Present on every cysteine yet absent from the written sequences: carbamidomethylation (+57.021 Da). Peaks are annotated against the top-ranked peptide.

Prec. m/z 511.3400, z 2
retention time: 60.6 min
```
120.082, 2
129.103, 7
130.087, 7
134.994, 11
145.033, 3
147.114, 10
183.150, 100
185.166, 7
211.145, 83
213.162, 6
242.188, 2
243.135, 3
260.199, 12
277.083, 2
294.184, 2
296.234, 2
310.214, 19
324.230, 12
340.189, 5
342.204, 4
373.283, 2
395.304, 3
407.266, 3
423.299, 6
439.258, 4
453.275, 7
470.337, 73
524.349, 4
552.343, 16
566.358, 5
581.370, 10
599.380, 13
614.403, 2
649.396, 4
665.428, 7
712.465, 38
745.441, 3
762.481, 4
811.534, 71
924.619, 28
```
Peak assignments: y1 +K at 147.114 | y2 +I at 260.199 | y3 +L at 373.283 | y4 +P at 470.337 | y5 +E at 599.380 | y6 +I at 712.465 | y7 +V at 811.534 | y8 +L at 924.619 | b2 +PL at 211.145 | b3 +V at 310.214 | b4 +I at 423.299 | b5 +E at 552.343 | b6 +P at 649.396 | b7 +L at 762.481 | y1-H2O at 129.103 | y1-NH3 at 130.087 | y2-H2O at 242.188 | y5-H2O at 581.370 | a2 at 183.150 | a4 at 395.304 | a5 at 524.349 | LV-CO internal at 185.166 | LV internal at 213.162 | IE internal at 243.135 | PLI internal at 324.230 | IEP internal at 340.189 | VIE internal at 342.204 | VIEP internal at 439.258 | IEPL internal at 453.275
Proposed peptide: PLVIEPLIK
Assignment confidence: firm, 99%
Not ruled out: none
Chemical formula: C50H88N10O12 | Explained intensity: 93% | Bond coverage: 8 of 8 | Measured neutral mass: 1020.665 Da | Stretches of unproven order: none

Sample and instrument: Species sampled: Homo sapiens. Fragmented using HCD.